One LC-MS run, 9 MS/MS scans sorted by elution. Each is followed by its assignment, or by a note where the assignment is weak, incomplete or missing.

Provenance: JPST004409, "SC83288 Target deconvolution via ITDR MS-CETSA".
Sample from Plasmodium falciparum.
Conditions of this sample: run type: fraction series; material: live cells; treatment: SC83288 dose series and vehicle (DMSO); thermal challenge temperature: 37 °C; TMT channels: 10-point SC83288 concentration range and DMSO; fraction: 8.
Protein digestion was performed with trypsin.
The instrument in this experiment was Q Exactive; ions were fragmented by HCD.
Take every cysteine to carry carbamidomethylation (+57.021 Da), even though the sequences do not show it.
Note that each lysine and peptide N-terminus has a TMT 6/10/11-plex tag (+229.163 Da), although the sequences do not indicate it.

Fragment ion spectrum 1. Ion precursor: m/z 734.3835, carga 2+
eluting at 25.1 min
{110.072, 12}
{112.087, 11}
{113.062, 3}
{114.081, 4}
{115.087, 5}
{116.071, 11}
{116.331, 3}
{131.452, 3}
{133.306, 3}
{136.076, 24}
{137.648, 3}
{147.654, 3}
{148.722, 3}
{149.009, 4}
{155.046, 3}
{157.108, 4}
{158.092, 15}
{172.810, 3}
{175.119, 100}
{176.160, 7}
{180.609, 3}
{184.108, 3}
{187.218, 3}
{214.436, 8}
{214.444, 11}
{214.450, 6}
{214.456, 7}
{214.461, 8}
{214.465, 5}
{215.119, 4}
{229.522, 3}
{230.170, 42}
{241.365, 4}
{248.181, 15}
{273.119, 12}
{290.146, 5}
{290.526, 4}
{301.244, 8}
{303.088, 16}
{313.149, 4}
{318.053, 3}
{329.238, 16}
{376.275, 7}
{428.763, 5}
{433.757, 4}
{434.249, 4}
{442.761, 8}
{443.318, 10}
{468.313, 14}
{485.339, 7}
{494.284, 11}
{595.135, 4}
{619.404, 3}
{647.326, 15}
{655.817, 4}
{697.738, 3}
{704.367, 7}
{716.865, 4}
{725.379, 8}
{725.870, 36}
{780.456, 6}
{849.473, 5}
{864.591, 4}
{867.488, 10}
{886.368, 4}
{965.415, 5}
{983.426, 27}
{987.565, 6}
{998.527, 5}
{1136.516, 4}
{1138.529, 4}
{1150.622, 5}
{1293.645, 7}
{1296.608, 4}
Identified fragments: no ion series assigned
Suggested sequence: no reliable match

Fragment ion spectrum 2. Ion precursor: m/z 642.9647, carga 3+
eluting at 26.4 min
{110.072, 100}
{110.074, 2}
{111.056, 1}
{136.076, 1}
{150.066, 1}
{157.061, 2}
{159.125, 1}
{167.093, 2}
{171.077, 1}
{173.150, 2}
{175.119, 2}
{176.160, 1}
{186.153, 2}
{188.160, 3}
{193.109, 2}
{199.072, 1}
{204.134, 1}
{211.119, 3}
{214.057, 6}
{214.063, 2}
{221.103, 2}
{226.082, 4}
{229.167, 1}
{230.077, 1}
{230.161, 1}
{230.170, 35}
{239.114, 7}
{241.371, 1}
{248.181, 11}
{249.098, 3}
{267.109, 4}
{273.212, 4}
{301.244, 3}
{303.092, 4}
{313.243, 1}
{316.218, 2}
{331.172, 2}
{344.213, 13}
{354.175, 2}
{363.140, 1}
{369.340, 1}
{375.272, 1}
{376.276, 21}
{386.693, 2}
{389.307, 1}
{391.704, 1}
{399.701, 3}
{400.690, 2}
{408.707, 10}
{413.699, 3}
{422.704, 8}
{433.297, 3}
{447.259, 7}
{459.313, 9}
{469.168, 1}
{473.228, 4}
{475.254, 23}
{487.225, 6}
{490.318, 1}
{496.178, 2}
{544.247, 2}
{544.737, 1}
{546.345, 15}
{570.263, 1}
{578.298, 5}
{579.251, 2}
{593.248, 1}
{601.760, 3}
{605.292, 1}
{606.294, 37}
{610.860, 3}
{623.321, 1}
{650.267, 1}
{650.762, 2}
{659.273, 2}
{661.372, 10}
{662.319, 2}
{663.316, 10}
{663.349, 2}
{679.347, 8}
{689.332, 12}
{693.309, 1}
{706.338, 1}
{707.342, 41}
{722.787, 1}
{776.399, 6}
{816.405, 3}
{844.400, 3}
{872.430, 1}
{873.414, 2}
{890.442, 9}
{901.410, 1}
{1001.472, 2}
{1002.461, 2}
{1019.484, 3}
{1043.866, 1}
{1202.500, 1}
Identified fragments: immonium H 110.072, b4 707.342, b3 606.294, cleaved tag 230.170, b2 475.254, y1 376.276, y3-CH4SO 546.345, b1 344.213, b4-H2O 689.332, y4-CH4SO 661.372, y2-CH4SO 459.313, y6-CH4SO 890.442, b5++ 422.704, a4 679.347, a2 447.259, TH internal 239.114, b6++ 487.225, y5-CH4SO 776.399, a3 578.298, HE internal 267.109, b8++ 601.760, HE-H2O internal 249.098, y7-CH4SO 1019.484, b5-H2O++ 413.699, b5 844.400, TH-CO internal 211.119, a5 816.405, b7++ 544.247, HEND internal 496.178, b9++ 659.273, a1 316.218, TH-H2O internal 221.103, b9-NH3++ 650.762, b8-NH3++ 593.248, b9-H2O++ 650.267, ND internal 230.077
Suggested sequence: NMMTHENDDSM(+15.99)K
P(correct): 95%

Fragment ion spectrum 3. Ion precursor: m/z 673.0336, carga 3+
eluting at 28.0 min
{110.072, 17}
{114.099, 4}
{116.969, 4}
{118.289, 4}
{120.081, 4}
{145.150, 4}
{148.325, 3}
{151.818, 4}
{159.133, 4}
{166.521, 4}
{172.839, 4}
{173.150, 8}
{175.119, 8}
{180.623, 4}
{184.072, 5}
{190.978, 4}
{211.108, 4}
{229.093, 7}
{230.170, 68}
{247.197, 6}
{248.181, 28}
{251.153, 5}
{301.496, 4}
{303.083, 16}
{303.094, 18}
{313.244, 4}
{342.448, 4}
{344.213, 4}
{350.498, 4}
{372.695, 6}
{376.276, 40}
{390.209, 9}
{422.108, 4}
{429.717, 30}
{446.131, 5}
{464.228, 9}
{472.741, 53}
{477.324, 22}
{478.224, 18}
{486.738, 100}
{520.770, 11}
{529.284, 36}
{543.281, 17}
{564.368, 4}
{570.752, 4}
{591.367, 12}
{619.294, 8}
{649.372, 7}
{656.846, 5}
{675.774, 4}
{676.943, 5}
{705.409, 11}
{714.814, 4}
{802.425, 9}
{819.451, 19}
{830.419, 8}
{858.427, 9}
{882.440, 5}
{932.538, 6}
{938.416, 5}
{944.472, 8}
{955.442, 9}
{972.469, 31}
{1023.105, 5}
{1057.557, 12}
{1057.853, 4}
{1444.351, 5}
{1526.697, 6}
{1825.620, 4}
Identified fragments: b6++ 486.738, cleaved tag 230.170, y1 376.276, b6 972.469, b5++ 429.717, y2 477.324, y5 819.451, b6-NH3++ 478.224, b7++ 543.281, y3 591.367, y4 705.409, y5-NH3 802.425, b6-NH3 955.442, b5 858.427, a6 944.472, NN internal 229.093, y6 932.538, b4++ 372.695, b9++ 656.846, b2++ 251.153
Suggested sequence: RDNENNIINNNTK
P(correct): 99%

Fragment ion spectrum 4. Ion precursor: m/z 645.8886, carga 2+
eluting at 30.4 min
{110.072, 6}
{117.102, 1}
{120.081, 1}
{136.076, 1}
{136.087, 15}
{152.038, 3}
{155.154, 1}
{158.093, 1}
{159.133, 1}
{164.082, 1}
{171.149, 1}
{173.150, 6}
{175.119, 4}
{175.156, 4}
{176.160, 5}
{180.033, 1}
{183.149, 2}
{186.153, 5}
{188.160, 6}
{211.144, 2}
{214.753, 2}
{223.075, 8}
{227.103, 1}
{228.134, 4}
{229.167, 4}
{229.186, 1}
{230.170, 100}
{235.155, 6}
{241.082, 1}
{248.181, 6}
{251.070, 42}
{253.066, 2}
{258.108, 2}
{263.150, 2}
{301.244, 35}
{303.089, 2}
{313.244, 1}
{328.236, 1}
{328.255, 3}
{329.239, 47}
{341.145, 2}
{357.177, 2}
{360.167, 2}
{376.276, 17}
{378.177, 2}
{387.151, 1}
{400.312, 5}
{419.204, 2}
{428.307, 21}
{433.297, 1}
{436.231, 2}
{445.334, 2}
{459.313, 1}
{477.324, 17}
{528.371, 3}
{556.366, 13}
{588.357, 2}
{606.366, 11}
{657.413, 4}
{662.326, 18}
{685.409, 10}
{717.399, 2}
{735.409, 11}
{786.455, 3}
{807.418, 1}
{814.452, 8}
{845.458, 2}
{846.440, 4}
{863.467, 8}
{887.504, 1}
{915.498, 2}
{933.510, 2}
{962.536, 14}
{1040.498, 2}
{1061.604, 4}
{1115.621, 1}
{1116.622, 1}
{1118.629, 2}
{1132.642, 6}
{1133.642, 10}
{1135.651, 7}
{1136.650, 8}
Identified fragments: cleaved tag 230.170, b1 329.239, a1 301.244, b2 428.307, y1 376.276, y2 477.324, y6 962.536, b3 556.366, y3 606.366, y4 735.409, b4 685.409, b5 814.452, y5 863.467, a2 400.312, y5-NH3 846.440, VQ internal 228.134, a4 657.413, a5 786.455, a3 528.371, y4-H2O 717.399, b6 915.498, y5-H2O 845.458, y3-H2O 588.357, QE internal 258.108, VQE internal 357.177, QEE internal 387.151, a6 887.504, y2-H2O 459.313
Suggested sequence: VVQEETK
P(correct): 95%

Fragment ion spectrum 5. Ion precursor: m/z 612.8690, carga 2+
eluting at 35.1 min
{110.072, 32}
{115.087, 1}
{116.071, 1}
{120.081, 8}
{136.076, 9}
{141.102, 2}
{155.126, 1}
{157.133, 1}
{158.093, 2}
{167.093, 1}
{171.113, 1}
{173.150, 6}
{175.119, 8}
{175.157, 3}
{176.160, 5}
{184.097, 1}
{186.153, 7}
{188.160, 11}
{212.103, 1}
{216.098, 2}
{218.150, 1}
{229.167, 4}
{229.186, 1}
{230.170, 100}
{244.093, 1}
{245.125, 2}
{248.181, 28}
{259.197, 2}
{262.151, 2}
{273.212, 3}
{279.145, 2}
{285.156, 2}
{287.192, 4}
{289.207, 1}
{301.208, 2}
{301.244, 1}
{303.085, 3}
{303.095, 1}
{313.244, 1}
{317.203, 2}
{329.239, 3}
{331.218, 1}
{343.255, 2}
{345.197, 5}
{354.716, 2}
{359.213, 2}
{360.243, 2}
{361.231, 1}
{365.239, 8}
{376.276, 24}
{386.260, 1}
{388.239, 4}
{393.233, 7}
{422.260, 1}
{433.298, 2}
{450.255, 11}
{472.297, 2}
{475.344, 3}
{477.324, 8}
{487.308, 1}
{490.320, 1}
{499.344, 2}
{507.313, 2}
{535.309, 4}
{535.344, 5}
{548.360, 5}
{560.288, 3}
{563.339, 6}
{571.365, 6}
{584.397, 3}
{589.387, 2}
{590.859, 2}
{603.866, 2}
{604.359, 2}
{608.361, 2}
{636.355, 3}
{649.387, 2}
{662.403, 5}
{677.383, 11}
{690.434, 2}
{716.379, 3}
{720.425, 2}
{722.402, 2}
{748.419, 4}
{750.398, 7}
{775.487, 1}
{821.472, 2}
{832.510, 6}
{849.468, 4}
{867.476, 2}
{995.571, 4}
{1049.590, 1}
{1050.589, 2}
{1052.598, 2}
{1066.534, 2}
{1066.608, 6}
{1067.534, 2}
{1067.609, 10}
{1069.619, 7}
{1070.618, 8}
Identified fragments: cleaved tag 230.170, y1 376.276, b2 450.255, b4 677.383, immonium Y 136.076, y2 477.324, a1 365.239, b1 393.233, b3 563.339, y6 832.510, a3 535.344, y4 662.403, y3 548.360, b5 748.419, b6 849.468, a6 821.472, a4 649.387, a5 720.425, GLN internal 285.156, prec-NH3++ 604.359, prec-H2O++ 603.866, y5 775.487, a2 422.260
Suggested sequence: YGLNATK
P(correct): 80%
Close rivals: none of these [20%]

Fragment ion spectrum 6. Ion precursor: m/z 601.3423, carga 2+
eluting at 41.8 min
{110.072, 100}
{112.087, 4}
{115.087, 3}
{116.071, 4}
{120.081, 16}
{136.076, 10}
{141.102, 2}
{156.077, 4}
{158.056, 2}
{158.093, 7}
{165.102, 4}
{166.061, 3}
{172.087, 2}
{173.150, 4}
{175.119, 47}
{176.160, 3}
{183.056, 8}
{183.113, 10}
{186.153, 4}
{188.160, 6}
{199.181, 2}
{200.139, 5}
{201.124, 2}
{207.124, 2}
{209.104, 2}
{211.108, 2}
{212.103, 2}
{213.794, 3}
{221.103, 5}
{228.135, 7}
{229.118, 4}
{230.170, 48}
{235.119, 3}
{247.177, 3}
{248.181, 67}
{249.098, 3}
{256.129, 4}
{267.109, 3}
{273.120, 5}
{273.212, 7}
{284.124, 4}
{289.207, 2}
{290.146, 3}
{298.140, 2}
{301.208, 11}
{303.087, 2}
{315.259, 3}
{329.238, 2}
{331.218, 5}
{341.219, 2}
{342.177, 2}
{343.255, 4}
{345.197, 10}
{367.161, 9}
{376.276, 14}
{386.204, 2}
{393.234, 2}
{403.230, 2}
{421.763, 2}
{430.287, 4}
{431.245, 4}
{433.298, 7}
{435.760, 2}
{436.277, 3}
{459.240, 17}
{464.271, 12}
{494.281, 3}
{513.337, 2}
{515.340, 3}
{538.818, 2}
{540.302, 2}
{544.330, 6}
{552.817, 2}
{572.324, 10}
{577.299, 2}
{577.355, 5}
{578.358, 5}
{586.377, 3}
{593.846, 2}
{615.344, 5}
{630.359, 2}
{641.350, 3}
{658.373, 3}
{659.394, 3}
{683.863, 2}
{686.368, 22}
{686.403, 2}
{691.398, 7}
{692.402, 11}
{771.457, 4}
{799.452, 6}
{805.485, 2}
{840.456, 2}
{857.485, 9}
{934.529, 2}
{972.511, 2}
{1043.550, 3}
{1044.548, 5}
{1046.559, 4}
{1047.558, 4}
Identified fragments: cleaved tag 230.170, y1 175.119, b4 686.368, b2 459.240, b3 572.324, b1 345.197, y7 857.485, y1-NH3 158.093, a3 544.330, b5 799.452, y2-NH3 273.120, immonium R-NH3 112.087, a2 431.245, a5 771.457, a4 658.373, y2 290.146, y3-NH3 386.204, NIN internal 342.177, INL internal 341.219, y5 630.359, y3 403.230, y7-NH3 840.456
Suggested sequence: DNINLLDR
P(correct): 95%

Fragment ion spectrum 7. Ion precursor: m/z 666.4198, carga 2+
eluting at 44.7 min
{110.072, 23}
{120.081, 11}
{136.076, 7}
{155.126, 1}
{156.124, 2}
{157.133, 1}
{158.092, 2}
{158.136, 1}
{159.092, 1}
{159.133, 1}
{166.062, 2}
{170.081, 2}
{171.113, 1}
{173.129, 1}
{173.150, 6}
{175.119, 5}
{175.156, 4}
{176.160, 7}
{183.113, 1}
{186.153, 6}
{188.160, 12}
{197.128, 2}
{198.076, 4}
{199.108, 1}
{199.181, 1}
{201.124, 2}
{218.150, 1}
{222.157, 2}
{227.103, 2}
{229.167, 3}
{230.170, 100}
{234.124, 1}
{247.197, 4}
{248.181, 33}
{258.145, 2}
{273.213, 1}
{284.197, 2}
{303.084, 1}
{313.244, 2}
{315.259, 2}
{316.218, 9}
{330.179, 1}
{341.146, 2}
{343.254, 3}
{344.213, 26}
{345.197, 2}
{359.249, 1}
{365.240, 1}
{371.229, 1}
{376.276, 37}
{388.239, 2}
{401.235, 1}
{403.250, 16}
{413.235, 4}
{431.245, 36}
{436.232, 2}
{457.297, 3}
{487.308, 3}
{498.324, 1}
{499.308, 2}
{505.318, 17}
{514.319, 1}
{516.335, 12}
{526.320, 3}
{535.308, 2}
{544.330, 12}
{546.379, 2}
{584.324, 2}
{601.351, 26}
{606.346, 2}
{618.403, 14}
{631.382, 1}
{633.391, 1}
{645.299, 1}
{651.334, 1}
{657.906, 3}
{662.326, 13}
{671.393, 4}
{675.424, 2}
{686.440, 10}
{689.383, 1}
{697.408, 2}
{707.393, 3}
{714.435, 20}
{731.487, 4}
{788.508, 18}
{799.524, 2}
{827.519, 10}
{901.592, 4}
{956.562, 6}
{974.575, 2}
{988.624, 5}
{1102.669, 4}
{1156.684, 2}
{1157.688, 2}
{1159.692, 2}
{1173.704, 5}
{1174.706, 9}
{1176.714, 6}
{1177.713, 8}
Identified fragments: cleaved tag 230.170, y1 376.276, b2 431.245, b4 601.351, b1 344.213, b5 714.435, y5 788.508, y2 505.318, a2 403.250, y3 618.403, b3 544.330, a3 516.335, b6 827.519, a5 686.440, a1 316.218, b7 956.562, y7 988.624, b2-H2O 413.235, y4 731.487, y6 901.592, prec-NH3++ 657.906, y2-H2O 487.308, b3-H2O 526.320, SIG internal 258.145, b4-NH3 584.324, IGL internal 284.197, b5-NH3 697.408, SI internal 201.124, a6 799.524, SI-CO internal 173.129, SIGL internal 371.229, y1-NH3 359.249, SI-H2O internal 183.113, IG internal 171.113
Suggested sequence: NSIGLLEK
P(correct): 95%

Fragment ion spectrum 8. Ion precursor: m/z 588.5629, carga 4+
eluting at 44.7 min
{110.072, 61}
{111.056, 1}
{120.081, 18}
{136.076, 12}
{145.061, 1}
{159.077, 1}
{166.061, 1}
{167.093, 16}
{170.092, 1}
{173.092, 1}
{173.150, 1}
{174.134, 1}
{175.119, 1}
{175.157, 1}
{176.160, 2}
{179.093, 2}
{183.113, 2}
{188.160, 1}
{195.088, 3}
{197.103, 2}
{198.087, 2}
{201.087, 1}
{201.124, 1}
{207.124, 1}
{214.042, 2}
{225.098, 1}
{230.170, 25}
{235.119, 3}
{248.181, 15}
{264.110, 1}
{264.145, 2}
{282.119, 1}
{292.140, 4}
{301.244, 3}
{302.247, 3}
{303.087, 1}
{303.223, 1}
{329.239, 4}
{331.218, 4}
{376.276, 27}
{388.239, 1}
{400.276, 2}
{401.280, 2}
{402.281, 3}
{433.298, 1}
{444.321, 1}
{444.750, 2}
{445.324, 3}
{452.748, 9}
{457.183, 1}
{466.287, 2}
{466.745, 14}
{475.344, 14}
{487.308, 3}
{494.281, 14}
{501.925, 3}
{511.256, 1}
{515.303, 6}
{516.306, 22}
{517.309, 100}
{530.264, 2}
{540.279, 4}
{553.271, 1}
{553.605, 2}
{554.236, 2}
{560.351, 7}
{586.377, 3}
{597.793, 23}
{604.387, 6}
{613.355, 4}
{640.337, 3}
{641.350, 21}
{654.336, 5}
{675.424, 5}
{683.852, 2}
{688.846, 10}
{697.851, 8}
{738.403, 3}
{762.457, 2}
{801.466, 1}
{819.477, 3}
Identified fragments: no ion series assigned
Suggested sequence: unassigned

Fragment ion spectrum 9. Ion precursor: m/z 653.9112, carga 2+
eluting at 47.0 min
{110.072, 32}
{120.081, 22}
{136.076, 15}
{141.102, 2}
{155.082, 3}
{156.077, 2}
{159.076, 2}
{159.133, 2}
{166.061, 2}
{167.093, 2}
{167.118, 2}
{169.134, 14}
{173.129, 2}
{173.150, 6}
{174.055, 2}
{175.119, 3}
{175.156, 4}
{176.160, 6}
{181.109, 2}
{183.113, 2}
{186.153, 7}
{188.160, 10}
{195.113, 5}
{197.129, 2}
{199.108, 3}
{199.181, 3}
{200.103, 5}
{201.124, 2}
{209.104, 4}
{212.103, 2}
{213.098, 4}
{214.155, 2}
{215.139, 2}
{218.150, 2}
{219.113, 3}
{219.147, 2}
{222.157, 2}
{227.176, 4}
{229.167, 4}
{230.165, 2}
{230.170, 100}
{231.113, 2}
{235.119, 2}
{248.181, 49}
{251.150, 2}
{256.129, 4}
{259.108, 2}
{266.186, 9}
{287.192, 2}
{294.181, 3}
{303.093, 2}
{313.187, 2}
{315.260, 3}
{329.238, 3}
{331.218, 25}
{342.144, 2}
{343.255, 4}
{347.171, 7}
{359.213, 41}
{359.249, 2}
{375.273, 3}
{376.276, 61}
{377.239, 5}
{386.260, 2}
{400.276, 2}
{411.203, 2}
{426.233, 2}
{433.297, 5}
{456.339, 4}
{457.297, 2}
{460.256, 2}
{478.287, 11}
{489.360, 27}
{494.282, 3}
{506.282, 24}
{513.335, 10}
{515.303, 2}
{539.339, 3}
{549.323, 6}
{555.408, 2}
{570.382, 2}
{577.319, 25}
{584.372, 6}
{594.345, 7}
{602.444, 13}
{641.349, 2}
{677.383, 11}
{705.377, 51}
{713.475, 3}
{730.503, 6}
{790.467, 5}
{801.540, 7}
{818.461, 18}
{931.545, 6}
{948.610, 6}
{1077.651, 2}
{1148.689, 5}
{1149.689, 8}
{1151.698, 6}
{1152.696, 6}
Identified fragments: cleaved tag 230.170, y1 376.276, b4 705.377, b1 359.213, y2 489.360, a1 331.218, b3 577.319, b2 506.282, immonium F 120.081, b5 818.461, y3 602.444, a2 478.287, a4 677.383, FAQ internal 347.171, y5 801.540, a3 549.323, y4 730.503, y6 948.610, b6 931.545, a5 790.467, AQ internal 200.103, IL internal 227.176, FA internal 219.113, y4-NH3 713.475, IL-CO internal 199.181, AQI internal 313.187, FAQI internal 460.256, y1-NH3 359.249
Suggested sequence: EFAQILK
P(correct): 25%
Close rivals: EAFQILK [15%]; none of these [60%]
The peaks leave doubt about the order of one residue pair.